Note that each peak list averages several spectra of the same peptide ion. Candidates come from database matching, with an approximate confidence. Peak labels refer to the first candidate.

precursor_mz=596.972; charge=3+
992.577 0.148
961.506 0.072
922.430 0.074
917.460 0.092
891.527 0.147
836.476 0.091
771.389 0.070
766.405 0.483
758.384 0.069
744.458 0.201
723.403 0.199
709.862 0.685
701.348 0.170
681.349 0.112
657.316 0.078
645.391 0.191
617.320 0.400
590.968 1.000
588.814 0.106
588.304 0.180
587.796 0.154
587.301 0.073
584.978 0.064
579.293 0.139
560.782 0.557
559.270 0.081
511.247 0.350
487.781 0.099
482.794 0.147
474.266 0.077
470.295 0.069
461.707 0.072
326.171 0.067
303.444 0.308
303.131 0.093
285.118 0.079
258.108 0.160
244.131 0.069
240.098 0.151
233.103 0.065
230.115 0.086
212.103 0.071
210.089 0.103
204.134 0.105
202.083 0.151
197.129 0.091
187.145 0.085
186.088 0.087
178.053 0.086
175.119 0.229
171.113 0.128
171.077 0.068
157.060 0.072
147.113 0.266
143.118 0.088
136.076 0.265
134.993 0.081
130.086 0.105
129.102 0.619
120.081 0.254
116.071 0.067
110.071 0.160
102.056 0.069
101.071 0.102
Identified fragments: 101.071 a1, 102.056 immonium E, 143.118 internal IG-CO, 171.113 internal IG, 175.119 y1, 186.088 internal GQ, 230.115 a2, 240.098 b2-H2O, 258.108 b2, 511.247 y9²⁺, 560.782 y10²⁺, 590.968 p-H2O³⁺, 617.320 y11²⁺, 681.349 y12²⁺, 701.348 y13-NH3²⁺, 709.862 y13²⁺, 766.405 y14²⁺
Peptide: QEIGQIVGC(cam)SRETVGR
How sure: probable
PTMs: carbamidomethylation on C9
Calculated monoisotopic mass: 1787.8948 Da
Protein: DNA-binding transcriptional dual regulator CRP (crp, P0ACJ8)
Position in protein: 171-186
Taxon: Escherichia coli

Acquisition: The sample was prepared from Escherichia coli. For these spectra the fragmentation method was HCD.